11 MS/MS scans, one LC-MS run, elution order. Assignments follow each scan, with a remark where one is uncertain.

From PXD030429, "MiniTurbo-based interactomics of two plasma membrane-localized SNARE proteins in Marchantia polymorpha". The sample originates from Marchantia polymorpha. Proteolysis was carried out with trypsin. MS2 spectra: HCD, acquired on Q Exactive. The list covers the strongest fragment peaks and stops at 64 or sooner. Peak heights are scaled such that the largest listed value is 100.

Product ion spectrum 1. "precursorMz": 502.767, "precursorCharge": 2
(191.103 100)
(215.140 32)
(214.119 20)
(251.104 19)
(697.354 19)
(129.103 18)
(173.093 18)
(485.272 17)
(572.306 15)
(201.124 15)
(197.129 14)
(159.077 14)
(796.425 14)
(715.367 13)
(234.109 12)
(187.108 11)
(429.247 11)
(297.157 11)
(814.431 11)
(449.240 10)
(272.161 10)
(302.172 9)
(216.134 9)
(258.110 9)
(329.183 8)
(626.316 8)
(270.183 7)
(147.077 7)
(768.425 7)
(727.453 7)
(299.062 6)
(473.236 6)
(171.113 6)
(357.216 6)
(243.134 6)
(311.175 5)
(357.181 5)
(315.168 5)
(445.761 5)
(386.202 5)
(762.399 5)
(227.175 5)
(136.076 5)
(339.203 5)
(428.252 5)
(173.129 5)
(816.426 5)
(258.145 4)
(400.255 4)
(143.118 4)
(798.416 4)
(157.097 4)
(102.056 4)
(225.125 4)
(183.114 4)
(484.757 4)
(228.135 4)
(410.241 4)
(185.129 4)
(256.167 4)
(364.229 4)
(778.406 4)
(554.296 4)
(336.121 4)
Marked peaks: 191.10 y2, 762.40 y8, 243.13 b2, 258.15 b5++, 715.37 b7, 814.43 b8, 173.09 y2-H2O, 272.16 y3-H2O, 329.18 y7-H2O++, 225.13 b2-H2O, 626.32 b6-H2O, 697.35 b7-H2O, 796.43 b8-H2O, 449.24 b9-H2O++, 102.06 a1, 215.14 a2, 302.17 a3, 143.12 AV-CO internal, 171.11 AV internal, 173.13 LS-CO internal, 183.11 LS-H2O internal, 201.12 LS internal, 216.13 SK internal, 258.11 GEA internal, 297.16 KGE-H2O internal, 315.17 KGE internal, 386.20 KGEA internal
Interpretation: ELSKGEAVTA
Assignment confidence: 0.65
Alternative assignments: none of these (prob. 0.35)

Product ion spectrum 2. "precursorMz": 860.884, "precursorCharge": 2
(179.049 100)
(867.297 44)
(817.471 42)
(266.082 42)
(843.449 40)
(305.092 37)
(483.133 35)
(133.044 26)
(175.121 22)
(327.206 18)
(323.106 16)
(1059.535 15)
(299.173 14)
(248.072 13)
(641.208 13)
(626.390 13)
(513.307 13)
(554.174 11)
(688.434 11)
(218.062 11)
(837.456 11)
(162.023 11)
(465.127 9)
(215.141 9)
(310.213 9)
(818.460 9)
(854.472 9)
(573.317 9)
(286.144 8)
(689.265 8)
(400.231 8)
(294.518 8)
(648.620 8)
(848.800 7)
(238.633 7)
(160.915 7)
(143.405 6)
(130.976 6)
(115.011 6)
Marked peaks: 179.05 y1, 266.08 y2, 323.11 y3, 483.13 y4, 554.17 y5, 641.21 y6, 867.30 y8, 215.14 b2, 513.31 b5, 626.39 b6, 854.47 b8, 248.07 y2-H2O, 305.09 y3-H2O, 465.13 y4-H2O, 310.21 b3-H2O, 837.46 b8-NH3, 218.06 C(+57.02)G internal, 299.17 LGQ internal, 133.04 Imm-C(cam)
Interpretation: LTLGQINNPESAC(+57.02)GSC(+57.02)
Assignment confidence: 0.99
Alternative assignments: none in contention
Elemental formula: C68H113N21O27S2
Matched intensity: 63%
Cleavage: one end was not made by the enzyme

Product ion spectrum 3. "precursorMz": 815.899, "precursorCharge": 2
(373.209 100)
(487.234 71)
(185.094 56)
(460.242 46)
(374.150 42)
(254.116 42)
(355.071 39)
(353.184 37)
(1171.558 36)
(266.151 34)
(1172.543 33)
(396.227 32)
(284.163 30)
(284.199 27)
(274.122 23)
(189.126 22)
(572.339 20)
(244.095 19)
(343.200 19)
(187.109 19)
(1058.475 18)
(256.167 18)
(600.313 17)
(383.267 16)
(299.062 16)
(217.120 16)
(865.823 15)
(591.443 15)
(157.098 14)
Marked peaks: 189.13 y2, 373.21 y4, 460.24 y5, 244.10 b2, 1058.48 b11, 1171.56 b12, 266.15 PSV-H2O internal, 284.16 PSV internal, 343.20 KVD internal
Interpretation: ENAKVDSADGAISPSVA
Assignment confidence: 0.90
Alternative assignments: none in contention
Elemental formula: C67H111N19O28
Matched intensity: 36%
Cleavage: one end was not made by the enzyme

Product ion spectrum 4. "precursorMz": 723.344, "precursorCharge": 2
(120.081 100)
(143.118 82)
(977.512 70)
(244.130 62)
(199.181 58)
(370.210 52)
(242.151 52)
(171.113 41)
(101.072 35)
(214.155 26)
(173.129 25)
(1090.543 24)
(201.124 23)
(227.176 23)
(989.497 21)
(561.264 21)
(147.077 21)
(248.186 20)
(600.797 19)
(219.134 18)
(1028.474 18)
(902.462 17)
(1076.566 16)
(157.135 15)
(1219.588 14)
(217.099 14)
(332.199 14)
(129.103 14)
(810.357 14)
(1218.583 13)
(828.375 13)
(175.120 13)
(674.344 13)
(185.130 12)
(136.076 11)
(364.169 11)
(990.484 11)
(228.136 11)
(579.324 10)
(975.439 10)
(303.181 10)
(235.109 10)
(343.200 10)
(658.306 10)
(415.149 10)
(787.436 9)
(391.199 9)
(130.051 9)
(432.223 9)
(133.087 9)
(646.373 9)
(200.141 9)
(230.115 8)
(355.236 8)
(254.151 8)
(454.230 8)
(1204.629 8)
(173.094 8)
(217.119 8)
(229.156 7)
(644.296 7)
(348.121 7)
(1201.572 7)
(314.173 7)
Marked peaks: 219.13 y2, 171.11 b2, 242.15 b3, 343.20 b4, 658.31 b7, 201.12 y2-H2O, 454.23 b5-H2O, 828.38 b9-H2O, 975.44 b10-H2O, 143.12 a2, 214.16 a3, 120.08 Imm-F
Interpretation: AVATEADSTFFSIS
Assignment confidence: 0.80
Alternative assignments: none of these (prob. 0.20)

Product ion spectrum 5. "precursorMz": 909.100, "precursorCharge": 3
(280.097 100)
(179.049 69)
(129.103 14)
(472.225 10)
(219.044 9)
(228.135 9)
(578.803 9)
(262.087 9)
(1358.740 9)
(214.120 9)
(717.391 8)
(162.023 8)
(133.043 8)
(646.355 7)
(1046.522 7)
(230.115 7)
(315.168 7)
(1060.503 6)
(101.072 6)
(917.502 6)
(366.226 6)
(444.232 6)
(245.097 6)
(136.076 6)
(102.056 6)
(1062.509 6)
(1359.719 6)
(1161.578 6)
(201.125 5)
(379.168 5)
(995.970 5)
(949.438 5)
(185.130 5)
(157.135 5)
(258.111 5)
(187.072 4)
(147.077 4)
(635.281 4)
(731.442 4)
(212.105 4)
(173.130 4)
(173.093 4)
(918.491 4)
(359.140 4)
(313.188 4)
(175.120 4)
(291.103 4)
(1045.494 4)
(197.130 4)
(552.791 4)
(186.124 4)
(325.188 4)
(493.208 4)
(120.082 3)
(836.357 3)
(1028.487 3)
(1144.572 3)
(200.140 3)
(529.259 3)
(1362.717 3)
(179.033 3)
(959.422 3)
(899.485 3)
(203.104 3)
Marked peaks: 179.05 y1, 280.10 y2, 379.17 y3, 493.21 y4, 245.10 b2, 359.14 b3, 472.23 b4, 635.28 b5, 836.36 b7, 949.44 b8, 1062.51 b9, 1161.58 b10, 995.97 b18++, 1060.50 b19++, 262.09 y2-H2O, 1045.49 b9-NH3, 1144.57 b10-NH3, 173.13 SL-CO internal, 186.12 NV-CO internal, 187.07 GE internal, 200.14 NI-CO internal, 201.13 SL internal, 212.11 PN internal, 214.12 NV internal, 228.14 NI internal, 258.11 AGE internal, 315.17 NSL internal, 325.19 PNI internal, 101.07 Imm-Q, 102.06 Imm-E, 133.04 Imm-C(cam), 136.08 Imm-Y
Interpretation: M(+15.99)PNIYNSLIVKDQNSAGEEINVTC(+57.02)
Assignment confidence: 0.99
Alternative assignments: none in contention
Elemental formula: C114H185N31O42S2
Matched intensity: 66%
Cleavage: one end was not made by the enzyme

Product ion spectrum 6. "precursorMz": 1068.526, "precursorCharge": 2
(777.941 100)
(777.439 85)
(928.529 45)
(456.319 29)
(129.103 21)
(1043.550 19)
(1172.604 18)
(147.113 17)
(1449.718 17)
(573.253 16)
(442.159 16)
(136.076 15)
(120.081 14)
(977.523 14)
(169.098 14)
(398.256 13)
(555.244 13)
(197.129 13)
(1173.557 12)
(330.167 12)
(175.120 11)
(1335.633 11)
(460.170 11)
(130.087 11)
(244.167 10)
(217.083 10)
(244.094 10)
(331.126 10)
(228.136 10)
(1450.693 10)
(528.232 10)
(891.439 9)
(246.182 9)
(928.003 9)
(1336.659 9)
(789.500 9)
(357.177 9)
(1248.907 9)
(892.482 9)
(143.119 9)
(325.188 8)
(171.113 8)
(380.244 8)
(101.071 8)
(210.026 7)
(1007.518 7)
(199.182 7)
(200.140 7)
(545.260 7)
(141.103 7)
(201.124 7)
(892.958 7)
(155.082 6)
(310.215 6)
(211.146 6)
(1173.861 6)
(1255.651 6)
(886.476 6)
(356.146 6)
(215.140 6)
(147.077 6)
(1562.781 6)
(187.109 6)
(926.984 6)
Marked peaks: 147.11 y1, 246.18 y2, 456.32 y4, 928.53 y8, 1043.55 y9, 1172.60 y10, 1449.72 y12, 1562.78 y13, 244.09 b3, 331.13 b4, 460.17 b5, 573.25 b6, 129.10 y1-H2O, 130.09 y1-NH3, 442.16 b5-H2O, 555.24 b6-H2O, 101.07 a2, 545.26 a6, 310.22 PLV internal, 325.19 NPL internal, 330.17 SEL internal, 120.08 Imm-F, 136.08 Imm-Y
Interpretation: GADSELLNYEDPFNNPLVK via the M+1 peak
Assignment confidence: 0.90
Alternative assignments: none in contention
Elemental formula: C95H143N23O33
Matched intensity: 39%

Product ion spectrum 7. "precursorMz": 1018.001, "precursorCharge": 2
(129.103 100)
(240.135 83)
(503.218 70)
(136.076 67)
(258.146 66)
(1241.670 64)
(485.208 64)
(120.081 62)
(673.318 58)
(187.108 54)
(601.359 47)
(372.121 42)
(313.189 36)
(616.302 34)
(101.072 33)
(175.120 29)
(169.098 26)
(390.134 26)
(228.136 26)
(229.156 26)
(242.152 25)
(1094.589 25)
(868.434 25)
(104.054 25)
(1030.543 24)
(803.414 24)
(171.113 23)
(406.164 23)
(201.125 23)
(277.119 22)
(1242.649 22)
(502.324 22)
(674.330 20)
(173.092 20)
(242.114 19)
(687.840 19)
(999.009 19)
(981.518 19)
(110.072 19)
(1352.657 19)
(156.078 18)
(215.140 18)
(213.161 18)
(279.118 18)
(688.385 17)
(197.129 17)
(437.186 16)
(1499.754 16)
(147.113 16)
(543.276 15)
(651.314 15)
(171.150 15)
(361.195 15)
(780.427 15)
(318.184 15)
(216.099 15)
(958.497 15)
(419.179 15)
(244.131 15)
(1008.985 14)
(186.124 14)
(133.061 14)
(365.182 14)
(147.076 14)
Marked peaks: 502.32 y4, 688.39 y6, 803.41 y7, 1241.67 y11, 1499.75 y13, 187.11 b2, 258.15 b3, 169.10 b2-H2O, 240.14 b3-H2O, 406.16 FEE internal, 437.19 SAMF internal, 503.22 FEEP internal, 104.05 Imm-M, 120.08 Imm-F
Interpretation: VSAMFEEPDLIDGEKLLE
Assignment confidence: 0.90
Alternative assignments: none in contention
Elemental formula: C90H143N19O32S
Matched intensity: 31%
Cleavage: one end was not made by the enzyme

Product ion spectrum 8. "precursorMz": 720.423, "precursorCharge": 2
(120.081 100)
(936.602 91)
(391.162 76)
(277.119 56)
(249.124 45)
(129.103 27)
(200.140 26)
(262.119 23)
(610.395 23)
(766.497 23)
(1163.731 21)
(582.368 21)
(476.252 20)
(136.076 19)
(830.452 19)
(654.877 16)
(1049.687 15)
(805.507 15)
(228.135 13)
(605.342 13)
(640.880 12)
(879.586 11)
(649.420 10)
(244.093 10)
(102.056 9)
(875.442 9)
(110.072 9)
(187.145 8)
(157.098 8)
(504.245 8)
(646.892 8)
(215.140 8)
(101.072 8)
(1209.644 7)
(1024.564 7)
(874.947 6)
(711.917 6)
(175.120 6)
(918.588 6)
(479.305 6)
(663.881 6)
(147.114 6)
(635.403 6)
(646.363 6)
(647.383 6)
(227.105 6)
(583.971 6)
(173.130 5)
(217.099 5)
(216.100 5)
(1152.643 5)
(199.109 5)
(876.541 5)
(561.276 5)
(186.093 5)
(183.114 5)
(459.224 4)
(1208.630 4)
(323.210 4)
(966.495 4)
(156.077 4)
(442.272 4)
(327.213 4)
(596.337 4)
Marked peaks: 610.40 y6, 766.50 y7, 879.59 y8, 936.60 y9, 1049.69 y10, 1163.73 y11, 582.37 y11++, 646.89 y12++, 277.12 b2, 391.16 b3, 504.25 b4, 561.28 b5, 830.45 b7, 1024.56 b9, 605.34 b11++, 654.88 b12++, 596.34 b11-H2O++, 646.36 b12-NH3++, 249.12 a2, 476.25 a4, 711.92 p-NH3++, 129.10 GV-CO internal, 157.10 GV internal, 200.14 NI-CO internal, 216.10 EN-CO internal, 228.14 NI internal, 244.09 EN internal, 323.21 PPK internal, 327.21 GIR internal, 102.06 Imm-E, 120.08 Imm-F
Interpretation: FENIGIRPPKGVL
Assignment confidence: 0.99
Alternative assignments: none in contention
Elemental formula: C67H110N18O17
Matched intensity: 74%
Cleavage: one end was not made by the enzyme

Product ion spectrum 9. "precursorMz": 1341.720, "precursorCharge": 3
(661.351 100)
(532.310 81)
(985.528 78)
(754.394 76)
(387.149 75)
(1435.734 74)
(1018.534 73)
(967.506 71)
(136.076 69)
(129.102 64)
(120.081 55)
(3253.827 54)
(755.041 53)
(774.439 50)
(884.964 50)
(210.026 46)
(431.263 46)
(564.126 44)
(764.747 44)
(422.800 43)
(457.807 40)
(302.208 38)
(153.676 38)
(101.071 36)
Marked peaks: 431.26 y4, 532.31 y5, 661.35 y6, 774.44 y7, 1435.73 y13, 985.53 b9, 129.10 y1-H2O, 967.51 b9-H2O, 1018.53 b19-NH3++, 387.15 EEQ internal, 101.07 Imm-Q, 136.08 Imm-Y
Interpretation: ELLKQSQSAPLSVEEQIATIYTGVNGYLDVLETGQVK via the M+2 peak
Assignment confidence: 0.55
Alternative assignments: ELLKQSQSAPLSVEEQ(+0.98)IATIYTGVNGYLDVLETGQVK via the M+1 peak (prob. 0.05); none of these (prob. 0.40)

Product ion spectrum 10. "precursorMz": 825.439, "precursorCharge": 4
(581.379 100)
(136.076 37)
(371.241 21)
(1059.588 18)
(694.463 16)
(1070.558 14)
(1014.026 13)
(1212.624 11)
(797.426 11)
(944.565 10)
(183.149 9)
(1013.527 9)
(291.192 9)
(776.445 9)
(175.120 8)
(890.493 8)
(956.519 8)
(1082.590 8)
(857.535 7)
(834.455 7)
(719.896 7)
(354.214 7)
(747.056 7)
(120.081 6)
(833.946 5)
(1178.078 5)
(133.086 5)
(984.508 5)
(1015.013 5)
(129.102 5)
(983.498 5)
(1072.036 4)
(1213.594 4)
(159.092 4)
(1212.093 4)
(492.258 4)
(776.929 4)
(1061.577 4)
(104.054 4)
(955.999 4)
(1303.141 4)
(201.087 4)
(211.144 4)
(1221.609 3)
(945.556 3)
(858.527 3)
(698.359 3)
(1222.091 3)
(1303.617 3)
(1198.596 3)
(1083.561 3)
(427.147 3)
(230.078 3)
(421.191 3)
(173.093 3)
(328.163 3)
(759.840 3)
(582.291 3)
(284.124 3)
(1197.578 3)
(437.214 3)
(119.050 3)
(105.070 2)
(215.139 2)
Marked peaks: 175.12 y1, 371.24 y3, 581.38 y5, 291.19 y5++, 694.46 y6, 857.54 y7, 944.57 y8, 1059.59 y9, 834.46 y21+++, 698.36 b6, 797.43 b7, 983.50 b8, 492.26 b8++, 1082.59 b9, 719.90 b12++, 776.45 b13++, 833.95 b14++, 890.49 b15++, 956.00 b16++, 1013.53 b17++, 1070.56 b18++, 747.06 b19+++, 354.21 y3-NH3, 1212.09 b21-H2O++, 183.15 IP-CO internal, 211.14 IP internal, 230.08 DN internal, 104.05 Imm-M, 136.08 Imm-Y, 159.09 Imm-W, 984.51 b8 M+1, 1014.03 b17++ M+1
Interpretation: IQRGENVWVDKILDLMDNVDSYIPIPVR via the M+1 peak
Assignment confidence: 0.95
Alternative assignments: IQRGENVWVDKILDLMDN(+0.98)VDSYIPIPVR (prob. 0.05)
Elemental formula: C148H237N39O44S
Matched intensity: 76%

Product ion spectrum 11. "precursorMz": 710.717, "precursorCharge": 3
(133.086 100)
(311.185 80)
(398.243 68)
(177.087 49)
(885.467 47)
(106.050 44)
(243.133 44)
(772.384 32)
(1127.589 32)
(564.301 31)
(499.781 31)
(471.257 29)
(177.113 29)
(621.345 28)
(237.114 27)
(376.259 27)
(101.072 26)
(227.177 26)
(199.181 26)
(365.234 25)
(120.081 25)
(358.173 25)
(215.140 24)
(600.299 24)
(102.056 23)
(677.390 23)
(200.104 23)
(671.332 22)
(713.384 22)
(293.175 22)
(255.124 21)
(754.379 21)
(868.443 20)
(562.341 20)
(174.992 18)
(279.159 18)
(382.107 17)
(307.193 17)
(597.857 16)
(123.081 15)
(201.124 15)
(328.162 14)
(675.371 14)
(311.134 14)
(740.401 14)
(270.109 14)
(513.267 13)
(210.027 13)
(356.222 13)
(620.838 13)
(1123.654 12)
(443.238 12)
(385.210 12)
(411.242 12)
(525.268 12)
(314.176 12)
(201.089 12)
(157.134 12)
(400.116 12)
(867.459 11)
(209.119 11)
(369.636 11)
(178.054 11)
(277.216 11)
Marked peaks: 106.05 y1, 177.09 y2, 200.10 b2, 328.16 b3, 772.38 b7, 885.47 b8, 1127.59 b10, 671.33 y8-H2O, 311.13 b3-NH3, 525.27 b5-NH3, 754.38 b7-H2O, 867.46 b8-H2O, 868.44 b8-NH3, 101.07 a1, 385.21 AALE internal, 102.06 Imm-E
Interpretation: QAQITTELIEIISGAAALEAS via the M+1 peak
Assignment confidence: 0.90
Alternative assignments: none in contention
Elemental formula: C92H157N23O34
Matched intensity: 27%